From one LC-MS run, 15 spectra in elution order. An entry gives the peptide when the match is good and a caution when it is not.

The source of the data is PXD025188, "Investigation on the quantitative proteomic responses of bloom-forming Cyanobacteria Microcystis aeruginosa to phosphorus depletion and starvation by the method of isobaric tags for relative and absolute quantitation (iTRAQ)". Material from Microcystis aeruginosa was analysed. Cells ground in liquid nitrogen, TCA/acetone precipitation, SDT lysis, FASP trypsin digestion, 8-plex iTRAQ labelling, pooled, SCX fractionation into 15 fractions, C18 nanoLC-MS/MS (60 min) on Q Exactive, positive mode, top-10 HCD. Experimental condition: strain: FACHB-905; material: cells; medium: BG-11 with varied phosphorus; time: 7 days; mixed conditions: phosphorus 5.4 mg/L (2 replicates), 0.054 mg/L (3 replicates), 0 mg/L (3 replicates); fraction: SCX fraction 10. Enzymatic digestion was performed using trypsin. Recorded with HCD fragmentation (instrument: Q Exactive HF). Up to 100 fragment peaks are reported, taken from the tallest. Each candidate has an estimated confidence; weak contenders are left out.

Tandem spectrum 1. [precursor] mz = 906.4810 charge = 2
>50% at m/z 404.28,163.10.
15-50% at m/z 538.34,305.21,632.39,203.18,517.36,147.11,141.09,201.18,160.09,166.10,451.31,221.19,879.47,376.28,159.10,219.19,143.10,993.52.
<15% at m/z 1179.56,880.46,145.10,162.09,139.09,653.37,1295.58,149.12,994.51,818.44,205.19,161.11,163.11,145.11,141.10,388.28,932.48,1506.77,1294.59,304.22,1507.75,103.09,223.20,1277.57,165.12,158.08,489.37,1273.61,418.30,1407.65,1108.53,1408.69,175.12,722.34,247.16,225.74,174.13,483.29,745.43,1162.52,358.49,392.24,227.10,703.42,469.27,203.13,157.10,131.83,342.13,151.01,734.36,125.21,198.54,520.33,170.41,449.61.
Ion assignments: 451.31 (y1 +K[iTRAQ8plex]) | 538.34 (y2 +S) | 653.37 (y3 +D) | 879.47 (y5 +PE) | 1108.53 (y7 +DN) | 1179.56 (y8 +A) | 1294.59 (y9 +N[Deamidated]) | 404.28 (b1 +[iTRAQ8plex]-V) | 517.36 (b2 +I) | 632.39 (b3 +N[Deamidated]) | 703.42 (b4 +A) | 818.44 (b5 +D) | 932.48 (b6 +N) | 1273.61 (b9 +PED) | 520.33 (y2-H2O) | 1162.52 (y8-NH3) | 1277.57 (y9-NH3) | 376.28 (a1) | 489.37 (a2) | 305.21 (whole tag)
Matches:
1. [iTRAQ8plex]-VIN[Deamidated]ADNPEDSK[iTRAQ8plex] picked at isotope +1, probability 0.90

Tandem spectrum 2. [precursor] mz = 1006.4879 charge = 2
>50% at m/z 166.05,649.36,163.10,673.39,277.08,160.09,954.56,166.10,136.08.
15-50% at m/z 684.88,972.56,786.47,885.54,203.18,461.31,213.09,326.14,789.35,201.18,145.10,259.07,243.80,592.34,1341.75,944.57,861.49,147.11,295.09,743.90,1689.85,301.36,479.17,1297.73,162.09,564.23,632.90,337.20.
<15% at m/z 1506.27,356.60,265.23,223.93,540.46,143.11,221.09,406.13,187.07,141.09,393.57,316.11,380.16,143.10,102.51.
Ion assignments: 166.05 (y1 +M[Oxidation]) | 295.09 (y2 +E) | 461.31 (b1 +[iTRAQ8plex]-R) | 673.39 (b3 +PD) | 786.47 (b4 +I) | 885.54 (b5 +V) | 972.56 (b6 +S) | 592.34 (b9++ +PGG) | 1297.73 (b10 +N) | 649.36 (b10++) | 684.88 (b11++ +A) | 277.08 (y2-H2O) | 406.13 (y3-H2O) | 954.56 (b6-H2O) | 944.57 (a6) | 187.07 (internal GE) | 213.09 (internal PD) | 221.09 (internal YG) | 316.11 (internal GEE) | 326.14 (internal PGGN) | 479.17 (internal YGEE) | 136.08 (imm Y)
Matches:
1. [iTRAQ8plex]-RPDIVSPGGNAYGEEM[Oxidation], probability 0.99

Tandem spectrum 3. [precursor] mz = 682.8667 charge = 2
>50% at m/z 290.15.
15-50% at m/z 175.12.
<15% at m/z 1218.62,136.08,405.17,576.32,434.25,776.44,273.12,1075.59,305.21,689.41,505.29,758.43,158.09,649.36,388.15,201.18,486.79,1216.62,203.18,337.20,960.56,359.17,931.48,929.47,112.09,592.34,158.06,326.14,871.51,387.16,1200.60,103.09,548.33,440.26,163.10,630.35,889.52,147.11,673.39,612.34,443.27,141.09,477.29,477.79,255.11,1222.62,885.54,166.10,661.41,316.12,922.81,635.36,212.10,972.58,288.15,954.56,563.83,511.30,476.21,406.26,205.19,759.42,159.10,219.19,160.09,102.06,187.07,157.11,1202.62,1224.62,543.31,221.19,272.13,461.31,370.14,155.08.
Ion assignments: 175.12 (y1 +R) | 290.15 (y2 +D) | 405.17 (y3 +N[Deamidated]) | 476.21 (y4 +A) | 931.48 (y9) | 434.25 (b1 +[iTRAQ8plex]-E) | 505.29 (b2 +A) | 576.32 (b3 +A) | 689.41 (b4 +L) | 776.44 (b5 +S) | 889.52 (b6 +I) | 960.56 (b7 +A) | 1075.59 (b8 +N[Deamidated]) | 157.11 (y1-H2O) | 158.09 (y1-NH3) | 272.13 (y2-H2O) | 273.12 (y2-NH3) | 387.16 (y3-H2O) | 388.15 (y3-NH3) | 758.43 (b5-H2O) | 871.51 (b6-H2O) | 406.26 (a1) | 477.29 (a2) | 548.33 (a3) | 187.07 (internal AN[Deamidated]) | 102.06 (imm E) | 112.09 (imm R-NH3)
Matches:
1. [iTRAQ8plex]-EAALSIAN[Deamidated]DR, probability 0.99

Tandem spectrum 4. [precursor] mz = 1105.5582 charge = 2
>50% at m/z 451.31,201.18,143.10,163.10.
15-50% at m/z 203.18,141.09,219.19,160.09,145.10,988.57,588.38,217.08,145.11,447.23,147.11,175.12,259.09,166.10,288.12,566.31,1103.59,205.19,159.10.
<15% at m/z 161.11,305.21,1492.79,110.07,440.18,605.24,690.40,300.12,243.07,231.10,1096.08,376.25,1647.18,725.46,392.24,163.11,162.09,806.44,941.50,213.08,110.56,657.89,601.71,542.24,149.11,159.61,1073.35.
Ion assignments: 451.31 (y1 +K[iTRAQ8plex]) | 588.38 (y2 +H) | 988.57 (y6) | 1103.59 (y7 +D) | 1492.79 (y10 +FEL) | 217.08 (b2 +TD) | 288.12 (b3 +A) | 605.24 (b6 +STE) | 110.07 (imm H)
Matches:
1. TDASTEIFELDGITEHK[iTRAQ8plex], probability 0.99

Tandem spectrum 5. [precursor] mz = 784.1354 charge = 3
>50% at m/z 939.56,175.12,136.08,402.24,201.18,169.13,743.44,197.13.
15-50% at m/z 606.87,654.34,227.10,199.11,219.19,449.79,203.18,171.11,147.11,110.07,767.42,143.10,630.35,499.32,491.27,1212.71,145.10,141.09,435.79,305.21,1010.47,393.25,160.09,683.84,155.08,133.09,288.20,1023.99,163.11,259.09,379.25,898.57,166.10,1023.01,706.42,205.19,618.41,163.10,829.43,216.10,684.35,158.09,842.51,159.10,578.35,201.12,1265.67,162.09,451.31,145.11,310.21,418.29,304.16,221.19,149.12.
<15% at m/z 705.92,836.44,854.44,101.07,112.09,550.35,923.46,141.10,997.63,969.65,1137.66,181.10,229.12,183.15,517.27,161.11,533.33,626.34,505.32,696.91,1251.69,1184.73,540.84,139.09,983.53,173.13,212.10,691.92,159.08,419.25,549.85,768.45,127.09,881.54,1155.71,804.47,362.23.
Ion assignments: 175.12 (y1 +R) | 288.20 (y2 +I) | 402.24 (y3 +N) | 517.27 (y4 +D) | 630.35 (y5 +I) | 743.44 (y6 +I) | 842.51 (y7 +V) | 939.56 (y8 +P) | 1137.66 (y10 +PT) | 1251.69 (y12 +GG) | 419.25 (b1 +[iTRAQ8plex]-N) | 393.25 (b4++ +RPI) | 898.57 (b5 +L) | 449.79 (b5++) | 997.63 (b6 +V) | 499.32 (b6++) | 549.85 (b7++ +T) | 1155.71 (b8 +G) | 578.35 (b8++) | 1212.71 (b9 +G) | 606.87 (b9++) | 705.92 (b11++ +PT) | 158.09 (y1-NH3) | 881.54 (b5-NH3) | 540.84 (b7-H2O++) | 696.91 (b11-H2O++) | 969.65 (a6) | 212.10 (internal GGP) | 216.10 (internal TGG) | 310.21 (internal PVI) | 112.09 (imm R-NH3) | 550.35 (b7++ 13C) | 706.42 (b11++ 13C)
Matches:
1. [iTRAQ8plex]-NRPILVTGGPTPVIIDNIR picked at isotope +1, probability 0.99

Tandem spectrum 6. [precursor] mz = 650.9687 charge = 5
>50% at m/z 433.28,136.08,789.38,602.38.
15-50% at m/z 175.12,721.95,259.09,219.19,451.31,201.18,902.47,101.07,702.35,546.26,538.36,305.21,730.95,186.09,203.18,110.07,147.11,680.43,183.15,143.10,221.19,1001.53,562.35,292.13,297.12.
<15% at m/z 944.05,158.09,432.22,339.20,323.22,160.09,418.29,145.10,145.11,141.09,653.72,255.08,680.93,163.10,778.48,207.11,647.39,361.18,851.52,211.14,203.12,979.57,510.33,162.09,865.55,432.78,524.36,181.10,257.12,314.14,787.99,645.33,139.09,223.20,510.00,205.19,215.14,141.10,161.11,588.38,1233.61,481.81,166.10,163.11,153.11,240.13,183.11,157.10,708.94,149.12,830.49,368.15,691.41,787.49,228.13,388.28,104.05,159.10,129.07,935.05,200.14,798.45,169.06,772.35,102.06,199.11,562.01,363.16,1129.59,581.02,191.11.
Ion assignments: 175.12 (y1 +R) | 361.18 (y3 +GE) | 181.10 (y3++) | 432.22 (y4 +A) | 546.26 (y5 +N) | 645.33 (y6 +V) | 702.35 (y7 +G) | 789.38 (y8 +S) | 902.47 (y9 +I) | 1001.53 (y10 +V) | 1129.59 (y11 +Q) | 865.55 (b2 +[iTRAQ8plex]-QK[iTRAQ8plex]) | 433.28 (b2++) | 481.81 (b3++ +P) | 538.36 (b4++ +I) | 602.38 (b5++ +Q) | 680.43 (b7++ +VG) | 730.95 (b8++ +T) | 787.49 (b9++ +I) | 851.52 (b10++ +Q) | 944.05 (b12++ +GQ) | 979.57 (b13++ +A) | 158.09 (y1-NH3) | 772.35 (y8-NH3) | 721.95 (b8-H2O++) | 778.48 (b9-H2O++) | 935.05 (b12-H2O++) | 129.07 (internal AG) | 157.10 (internal VG) | 183.15 (internal PI-CO) | 186.09 (internal QG) | 200.14 (internal QV-CO) | 211.14 (internal PI) | 215.14 (internal TI) | 228.13 (internal QV) | 257.12 (internal GQA) | 292.13 (internal YQ) | 314.14 (internal QGQ) | 339.20 (internal PIQ) | 363.16 (internal QAY) | 101.07 (imm Q) | 102.06 (imm E) | 136.08 (imm Y) | 305.21 (whole tag) | 787.99 (b9++ 13C)
Matches:
1. [iTRAQ8plex]-QK[iTRAQ8plex]PIQVGTIQGQAYQVISGVNAGER picked at isotope +1, probability 0.99

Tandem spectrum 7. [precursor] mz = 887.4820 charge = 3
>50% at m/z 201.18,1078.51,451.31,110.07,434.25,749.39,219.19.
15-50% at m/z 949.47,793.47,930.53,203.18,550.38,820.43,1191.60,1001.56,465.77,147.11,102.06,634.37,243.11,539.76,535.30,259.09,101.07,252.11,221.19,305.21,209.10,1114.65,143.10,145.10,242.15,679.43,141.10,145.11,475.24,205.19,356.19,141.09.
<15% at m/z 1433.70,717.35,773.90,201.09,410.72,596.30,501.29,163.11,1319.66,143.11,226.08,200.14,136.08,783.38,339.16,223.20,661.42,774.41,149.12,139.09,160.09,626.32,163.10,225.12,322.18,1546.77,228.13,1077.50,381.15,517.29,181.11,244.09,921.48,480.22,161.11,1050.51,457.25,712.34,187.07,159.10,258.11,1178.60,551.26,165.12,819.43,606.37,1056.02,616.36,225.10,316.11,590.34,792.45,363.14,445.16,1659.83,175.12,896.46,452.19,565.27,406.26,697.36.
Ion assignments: nothing assigned
Matches: none found

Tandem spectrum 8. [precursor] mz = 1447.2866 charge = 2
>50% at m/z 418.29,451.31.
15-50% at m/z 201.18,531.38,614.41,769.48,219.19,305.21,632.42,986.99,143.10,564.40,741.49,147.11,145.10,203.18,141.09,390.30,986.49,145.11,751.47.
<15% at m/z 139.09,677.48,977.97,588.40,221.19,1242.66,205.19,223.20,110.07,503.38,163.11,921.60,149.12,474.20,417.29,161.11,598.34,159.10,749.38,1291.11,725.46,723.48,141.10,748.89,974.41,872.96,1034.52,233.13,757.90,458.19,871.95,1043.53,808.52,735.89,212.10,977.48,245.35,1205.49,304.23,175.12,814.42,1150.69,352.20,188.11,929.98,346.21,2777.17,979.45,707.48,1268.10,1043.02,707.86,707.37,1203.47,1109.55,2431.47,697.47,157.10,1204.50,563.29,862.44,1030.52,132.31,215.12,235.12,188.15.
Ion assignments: 451.31 (y1 +K[iTRAQ8plex]) | 564.40 (y2 +I) | 677.48 (y3 +L) | 808.52 (y4 +M) | 921.60 (y5 +I) | 1150.69 (y7 +ND) | 418.29 (b1 +[iTRAQ8plex]-I) | 531.38 (b2 +I) | 632.42 (b3 +T) | 769.48 (b4 +H) | 1242.66 (b8) | 707.37 (b10++ +GN) | 757.90 (b11++ +T) | 871.95 (b13++ +LD) | 986.49 (b15++ +ND) | 1043.02 (b16++ +I) | 614.41 (b3-H2O) | 751.47 (b4-H2O) | 748.89 (b11-H2O++) | 749.38 (b11-NH3++) | 977.48 (b15-H2O++) | 977.97 (b15-NH3++) | 1034.52 (b16-NH3++) | 390.30 (a1) | 503.38 (a2) | 741.49 (a4) | 235.12 (internal HP) | 352.20 (internal ITH) | 458.19 (internal LDND) | 474.20 (internal PN[Deamidated]FN) | 110.07 (imm H) | 305.21 (whole tag) | 986.99 (b15++ 13C) | 1043.53 (b16++ 13C)
Matches:
1. [iTRAQ8plex]-IITHPN[Deamidated]FNGNTLDNDIMLIK[iTRAQ8plex] picked at isotope +1, probability 0.80
2. [iTRAQ8plex]-IITHPNFNGN[Deamidated]TLDNDIMLIK[iTRAQ8plex] picked at isotope +1, probability 0.05

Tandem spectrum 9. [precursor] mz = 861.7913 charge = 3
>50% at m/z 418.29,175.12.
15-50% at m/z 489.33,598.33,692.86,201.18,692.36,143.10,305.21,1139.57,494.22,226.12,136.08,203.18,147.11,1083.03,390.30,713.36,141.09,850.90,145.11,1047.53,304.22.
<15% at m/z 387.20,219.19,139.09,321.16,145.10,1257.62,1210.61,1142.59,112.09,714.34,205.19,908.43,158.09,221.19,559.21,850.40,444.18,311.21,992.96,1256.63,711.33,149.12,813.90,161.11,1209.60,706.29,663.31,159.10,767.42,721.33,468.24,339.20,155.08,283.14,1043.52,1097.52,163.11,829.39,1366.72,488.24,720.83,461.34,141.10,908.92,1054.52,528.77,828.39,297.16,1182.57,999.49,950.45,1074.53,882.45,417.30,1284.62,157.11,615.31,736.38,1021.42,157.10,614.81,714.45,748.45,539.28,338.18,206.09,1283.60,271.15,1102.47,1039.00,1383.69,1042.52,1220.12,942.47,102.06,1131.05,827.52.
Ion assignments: 175.12 (y1 +R) | 387.20 (y3 +PD) | 1383.69 (y11) | 692.36 (y11++) | 813.90 (y14++ +AGD) | 1047.53 (y19++) | 1083.03 (y20++ +A) | 418.29 (b1 +[iTRAQ8plex]-I) | 489.33 (b2 +A) | 714.45 (b5 +PGA) | 827.52 (b6 +I) | 157.11 (y1-H2O) | 158.09 (y1-NH3) | 950.45 (y7-NH3) | 1097.52 (y8-NH3) | 1209.60 (y9-H2O) | 1210.61 (y9-NH3) | 1039.00 (y19-NH3++) | 1074.53 (y20-NH3++) | 390.30 (a1) | 461.34 (a2) | 226.12 (internal APG) | 297.16 (internal APGA) | 339.20 (internal PGAI) | 539.28 (internal PGAIEA) | 102.06 (imm E) | 112.09 (imm R-NH3) | 136.08 (imm Y) | 692.86 (y11++ 13C)
Matches:
1. [iTRAQ8plex]-IAPGAIEAGDGVIFYNFRPDR picked at isotope +1, probability 0.90

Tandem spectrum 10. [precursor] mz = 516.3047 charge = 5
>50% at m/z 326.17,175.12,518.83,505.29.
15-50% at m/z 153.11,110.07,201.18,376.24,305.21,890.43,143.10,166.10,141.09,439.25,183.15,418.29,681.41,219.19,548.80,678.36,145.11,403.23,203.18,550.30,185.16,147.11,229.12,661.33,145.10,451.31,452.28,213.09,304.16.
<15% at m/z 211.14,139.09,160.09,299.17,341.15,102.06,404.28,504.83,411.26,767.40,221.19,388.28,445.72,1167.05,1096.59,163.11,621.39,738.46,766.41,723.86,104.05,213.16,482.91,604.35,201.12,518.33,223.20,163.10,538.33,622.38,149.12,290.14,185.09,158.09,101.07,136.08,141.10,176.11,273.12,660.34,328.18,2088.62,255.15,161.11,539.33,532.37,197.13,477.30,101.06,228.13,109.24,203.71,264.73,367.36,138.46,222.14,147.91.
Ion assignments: 175.12 (y1 +R) | 290.14 (y2 +D) | 403.23 (y3 +I) | 550.30 (y4 +F) | 678.36 (y5 +Q) | 890.43 (y7 +PD) | 445.72 (y7++) | 376.24 (b1 +[iTRAQ8plex]-A) | 505.29 (b2 +E) | 604.35 (b3 +V) | 518.83 (b4++ +K[iTRAQ8plex]) | 681.41 (b7++ +PLD) | 158.09 (y1-NH3) | 273.12 (y2-NH3) | 660.34 (y5-H2O) | 661.33 (y5-NH3) | 477.30 (a2) | 326.17 (internal PLD) | 328.18 (internal DLV) | 341.15 (internal PDQ) | 439.25 (internal PLDL) | 101.07 (imm Q) | 102.06 (imm E) | 305.21 (whole tag)
Matches:
1. [iTRAQ8plex]-AEVK[iTRAQ8plex]PLDLVIPDQFIDR picked at isotope +1, probability 0.99

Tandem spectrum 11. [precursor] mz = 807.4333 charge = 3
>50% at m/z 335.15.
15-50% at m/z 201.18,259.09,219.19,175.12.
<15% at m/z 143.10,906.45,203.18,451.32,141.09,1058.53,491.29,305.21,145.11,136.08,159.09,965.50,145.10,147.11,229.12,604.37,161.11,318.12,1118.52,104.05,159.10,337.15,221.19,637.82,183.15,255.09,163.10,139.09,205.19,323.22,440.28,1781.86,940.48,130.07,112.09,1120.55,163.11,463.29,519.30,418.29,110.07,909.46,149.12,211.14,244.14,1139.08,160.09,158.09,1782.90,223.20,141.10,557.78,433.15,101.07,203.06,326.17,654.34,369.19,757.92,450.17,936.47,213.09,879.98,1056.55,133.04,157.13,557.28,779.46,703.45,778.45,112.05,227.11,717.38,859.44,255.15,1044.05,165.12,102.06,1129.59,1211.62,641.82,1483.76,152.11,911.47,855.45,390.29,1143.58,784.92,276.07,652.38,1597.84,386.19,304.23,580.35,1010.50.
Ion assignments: 175.12 (y1 +R) | 335.15 (y2 +C[Carbamidomethyl]) | 450.17 (y3 +D) | 906.45 (y7) | 1118.52 (y9 +PD) | 637.82 (y10++ +R) | 859.44 (y14++) | 965.50 (y16++ +LV) | 491.29 (b1 +[iTRAQ8plex]-W) | 604.37 (b2 +L) | 703.45 (b3 +V) | 757.92 (b10++) | 879.98 (b12++ +LM) | 158.09 (y1-NH3) | 318.12 (y2-NH3) | 433.15 (y3-NH3) | 463.29 (a1) | 326.17 (internal PDL) | 369.19 (internal DRP) | 104.05 (imm M) | 112.09 (imm R-NH3) | 133.04 (imm C(cam)) | 159.09 (imm W)
Matches:
1. [iTRAQ8plex]-WLVTNLDRPDLMVIDC[Carbamidomethyl]R, probability 0.99

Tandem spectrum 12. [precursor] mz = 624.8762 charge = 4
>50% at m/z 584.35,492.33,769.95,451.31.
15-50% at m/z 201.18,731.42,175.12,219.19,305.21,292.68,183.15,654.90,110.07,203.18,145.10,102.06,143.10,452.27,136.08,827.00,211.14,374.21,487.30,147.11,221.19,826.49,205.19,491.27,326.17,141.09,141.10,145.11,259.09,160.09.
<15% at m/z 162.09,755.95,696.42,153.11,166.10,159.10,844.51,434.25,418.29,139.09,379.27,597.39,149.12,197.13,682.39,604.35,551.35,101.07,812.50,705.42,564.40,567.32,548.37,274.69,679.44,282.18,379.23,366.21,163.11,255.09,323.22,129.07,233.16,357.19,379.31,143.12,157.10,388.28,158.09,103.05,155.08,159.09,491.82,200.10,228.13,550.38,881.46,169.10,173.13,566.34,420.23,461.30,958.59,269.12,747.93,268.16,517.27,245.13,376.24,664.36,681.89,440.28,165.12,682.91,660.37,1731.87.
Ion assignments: 175.12 (y1 +R) | 374.21 (y3 +AQ) | 487.30 (y4 +L) | 584.35 (y5 +P) | 292.68 (y5++) | 731.42 (y6 +F) | 366.21 (y6++) | 844.51 (y7 +I) | 452.27 (b1 +[iTRAQ8plex]-F) | 551.35 (b2 +V) | 492.33 (b3++ +K[iTRAQ8plex]) | 597.39 (b5++ +PL) | 654.90 (b6++ +D) | 705.42 (b7++ +T) | 769.95 (b8++ +E) | 826.49 (b9++ +L) | 158.09 (y1-NH3) | 357.19 (y3-NH3) | 567.32 (y5-NH3) | 747.93 (y13-H2O++) | 696.42 (b7-H2O++) | 282.18 (internal PLA) | 326.17 (internal PLD) | 101.07 (imm Q) | 102.06 (imm E)
Matches:
1. [iTRAQ8plex]-FVK[iTRAQ8plex]PLDTELIFPLAQR picked at isotope +1, probability 0.99

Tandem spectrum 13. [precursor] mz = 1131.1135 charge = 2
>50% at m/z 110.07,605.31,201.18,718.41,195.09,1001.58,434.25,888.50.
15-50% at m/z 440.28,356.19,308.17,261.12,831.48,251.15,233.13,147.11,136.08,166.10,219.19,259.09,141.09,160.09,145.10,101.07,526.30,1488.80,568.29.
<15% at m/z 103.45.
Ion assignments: 356.19 (y3 +HLS) | 526.30 (y5 +IG) | 434.25 (b1 +[iTRAQ8plex]-E) | 605.31 (b3 +GN) | 718.41 (b4 +I) | 831.48 (b5 +L) | 888.50 (b6 +G) | 1001.58 (b7 +L) | 195.09 (internal GH) | 233.13 (internal PY-CO) | 251.15 (internal HL) | 261.12 (internal PY) | 308.17 (internal IGH) | 568.29 (internal PYIGH) | 101.07 (imm Q) | 110.07 (imm H) | 136.08 (imm Y)
Matches:
1. [iTRAQ8plex]-EGNILGLFAGAQPYIGHLS, probability 0.90

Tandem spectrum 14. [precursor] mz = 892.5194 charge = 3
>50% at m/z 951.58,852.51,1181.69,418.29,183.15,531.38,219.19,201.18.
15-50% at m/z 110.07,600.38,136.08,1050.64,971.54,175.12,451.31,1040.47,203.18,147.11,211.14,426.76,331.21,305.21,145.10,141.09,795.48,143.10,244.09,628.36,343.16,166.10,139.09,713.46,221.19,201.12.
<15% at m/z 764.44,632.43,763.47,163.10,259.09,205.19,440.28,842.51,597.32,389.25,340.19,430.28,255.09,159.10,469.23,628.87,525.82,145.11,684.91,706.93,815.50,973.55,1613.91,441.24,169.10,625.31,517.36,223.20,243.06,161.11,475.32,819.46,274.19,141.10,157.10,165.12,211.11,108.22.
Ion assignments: 175.12 (y1 +R) | 274.19 (y2 +V) | 331.21 (y3 +G) | 430.28 (y4 +V) | 600.38 (y6 +GL) | 713.46 (y7 +I) | 842.51 (y8 +E) | 971.54 (y9 +E) | 1181.69 (y11 +PI) | 418.29 (b1 +[iTRAQ8plex]-L) | 531.38 (b2 +I) | 632.43 (b3 +T) | 795.48 (b4 +Y) | 852.51 (b5 +G) | 951.58 (b6 +V) | 1050.64 (b7 +V) | 157.10 (internal GV) | 183.15 (internal PI-CO) | 201.12 (internal VT) | 211.14 (internal PI) | 244.09 (internal AGD) | 259.09 (internal EE) | 340.19 (internal PIE) | 343.16 (internal VAGD) | 469.23 (internal PIEE) | 136.08 (imm Y) | 305.21 (whole tag)
Matches:
1. [iTRAQ8plex]-LITYGVVAGDVTPIEEIGLVGVR picked at isotope +1, probability 0.99

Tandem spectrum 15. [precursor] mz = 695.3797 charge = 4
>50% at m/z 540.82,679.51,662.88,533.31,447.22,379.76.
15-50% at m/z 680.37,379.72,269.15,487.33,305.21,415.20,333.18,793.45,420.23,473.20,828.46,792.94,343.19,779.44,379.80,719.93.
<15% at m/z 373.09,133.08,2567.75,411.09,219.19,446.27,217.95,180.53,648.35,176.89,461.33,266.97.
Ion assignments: 333.18 (y3 +TGR) | 446.27 (y4 +I) | 533.31 (y5 +S) | 680.37 (y6 +F) | 779.44 (y7 +V) | 420.23 (b1 +[iTRAQ8plex]-D) | 648.35 (b3 +ID) | 540.82 (b4++ +K[iTRAQ8plex]) | 662.88 (b6++ +PF) | 792.94 (b8++ +LM[Oxidation]) | 828.46 (b9++ +A)
Matches:
1. [iTRAQ8plex]-DIDK[iTRAQ8plex]PFLM[Oxidation]AVEDVFSITGR picked at isotope +1, probability 0.99